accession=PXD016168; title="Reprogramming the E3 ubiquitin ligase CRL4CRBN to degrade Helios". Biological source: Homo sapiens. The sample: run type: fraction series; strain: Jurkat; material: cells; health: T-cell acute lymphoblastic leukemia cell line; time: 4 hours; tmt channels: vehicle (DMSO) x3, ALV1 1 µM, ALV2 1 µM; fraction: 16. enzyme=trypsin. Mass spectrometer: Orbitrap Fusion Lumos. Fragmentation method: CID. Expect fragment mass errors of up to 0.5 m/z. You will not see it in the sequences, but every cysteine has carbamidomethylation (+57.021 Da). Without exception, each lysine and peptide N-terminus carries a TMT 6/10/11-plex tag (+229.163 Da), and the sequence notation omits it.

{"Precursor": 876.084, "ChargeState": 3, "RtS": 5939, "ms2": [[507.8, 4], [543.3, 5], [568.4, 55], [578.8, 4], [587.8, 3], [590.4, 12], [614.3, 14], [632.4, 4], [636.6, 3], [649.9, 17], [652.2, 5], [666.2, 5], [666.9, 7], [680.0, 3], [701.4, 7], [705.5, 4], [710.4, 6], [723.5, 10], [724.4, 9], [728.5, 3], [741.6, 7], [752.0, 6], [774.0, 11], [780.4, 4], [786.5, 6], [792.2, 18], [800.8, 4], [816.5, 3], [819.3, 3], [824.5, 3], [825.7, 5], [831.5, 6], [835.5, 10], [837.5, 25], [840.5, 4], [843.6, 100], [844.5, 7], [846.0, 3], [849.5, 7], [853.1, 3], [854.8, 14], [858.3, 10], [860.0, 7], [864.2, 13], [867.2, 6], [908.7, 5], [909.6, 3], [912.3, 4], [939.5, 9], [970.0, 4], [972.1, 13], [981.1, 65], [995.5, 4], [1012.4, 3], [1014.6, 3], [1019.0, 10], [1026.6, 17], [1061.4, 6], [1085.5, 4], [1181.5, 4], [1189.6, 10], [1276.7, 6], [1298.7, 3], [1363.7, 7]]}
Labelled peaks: {"568.4": "b4-H2O", "614.3": "b13(2+)", "649.9": "b14(2+)", "652.2": "y5", "710.4": "b6-H2O", "723.5": "b15(2+)", "728.5": "b6", "752.0": "b16(2+)", "780.4": "y6", "816.5": "b17(2+)", "837.5": "y7", "860.0": "b18(2+)", "995.5": "y9", "1014.6": "b10", "1085.5": "b11", "1181.5": "y11", "1298.7": "b14"}
Candidate: GEAVAASGAAAAAAFGESAGQM(+15.99)SNER (probable)
Mods: oxidation on M22
Elemental formula: C104[13C]4H173N32[15N]O41S
Monoisotopic mass: 2625.2292 Da
Cleavages seen: 12 of 25
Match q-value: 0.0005
Protein match: Protein FAM177A1 (FAM177A1, Q8N128)
Protein positions: 12-37
Taxon: Homo sapiens
Observed mass: 2625.230 Da
Order not fixed by the main ion series: G1-A6, S7-A10, M22-R26